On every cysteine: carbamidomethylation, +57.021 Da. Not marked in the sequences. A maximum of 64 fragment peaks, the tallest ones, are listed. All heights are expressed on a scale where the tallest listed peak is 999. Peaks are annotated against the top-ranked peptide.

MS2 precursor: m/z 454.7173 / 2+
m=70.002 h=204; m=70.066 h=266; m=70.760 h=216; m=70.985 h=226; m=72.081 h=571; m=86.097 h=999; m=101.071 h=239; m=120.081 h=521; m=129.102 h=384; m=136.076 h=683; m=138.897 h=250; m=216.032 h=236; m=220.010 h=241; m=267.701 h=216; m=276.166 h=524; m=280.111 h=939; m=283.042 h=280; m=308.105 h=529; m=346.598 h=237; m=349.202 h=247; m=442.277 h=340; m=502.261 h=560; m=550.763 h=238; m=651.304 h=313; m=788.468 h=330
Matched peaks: 276.166 y2 +TR, 502.261 y4 +PE, 308.105 b2 +CF, 280.111 a2, 70.066 immonium P, 72.081 immonium V, 120.081 immonium F
Plausible peptides: {"CFVPETR": "95%"}
Formula: C39H61N11O12S
Theoretical neutral mass: 907.4222 Da
Precursor error: -2.4 ppm
Matched intensity: 40%
Bonds covered: 3 of 6
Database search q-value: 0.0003
Neutral mass: 907.420 Da
Residues whose order the peaks leave open: C1-F2, P4-E5, T6-R7

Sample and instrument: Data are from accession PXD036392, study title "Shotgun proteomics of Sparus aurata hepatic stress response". Organism of origin: Sparus aurata. Enzymatic digestion was performed using trypsin. The instrument was Q Exactive.